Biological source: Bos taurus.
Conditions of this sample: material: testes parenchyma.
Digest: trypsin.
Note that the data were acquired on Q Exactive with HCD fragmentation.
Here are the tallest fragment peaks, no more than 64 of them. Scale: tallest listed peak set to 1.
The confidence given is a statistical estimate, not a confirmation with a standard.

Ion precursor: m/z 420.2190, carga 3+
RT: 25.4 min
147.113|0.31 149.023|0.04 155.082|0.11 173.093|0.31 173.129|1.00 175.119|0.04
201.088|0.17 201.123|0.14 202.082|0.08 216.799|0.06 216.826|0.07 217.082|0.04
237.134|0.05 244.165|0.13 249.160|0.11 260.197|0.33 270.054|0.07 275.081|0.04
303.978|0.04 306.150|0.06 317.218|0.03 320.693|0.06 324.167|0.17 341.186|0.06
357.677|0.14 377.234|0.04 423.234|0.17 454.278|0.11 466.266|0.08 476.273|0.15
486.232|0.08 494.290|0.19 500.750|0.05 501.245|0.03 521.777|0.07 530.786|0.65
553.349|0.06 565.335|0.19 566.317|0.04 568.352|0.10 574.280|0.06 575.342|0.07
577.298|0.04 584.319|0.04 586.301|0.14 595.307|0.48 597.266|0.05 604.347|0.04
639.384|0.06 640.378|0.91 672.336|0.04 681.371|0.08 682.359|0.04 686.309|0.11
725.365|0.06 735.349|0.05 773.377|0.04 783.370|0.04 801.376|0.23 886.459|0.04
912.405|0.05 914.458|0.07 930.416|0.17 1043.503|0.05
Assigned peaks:
- 147.11: y1 +K
- 584.32: y6
- 681.37: y7 +P
- 341.19: y7^2
- 249.16: a2
Likeliest peptide: YLAETPGAATHK - 0.90
Calculated mass: 1257.6354 Da; Share of listed intensity explained: 7%; Bonds covered: 3 of 11; Measured neutral mass: 1257.635 Da; Residues the ladder does not order: Y1-T5, G7-H11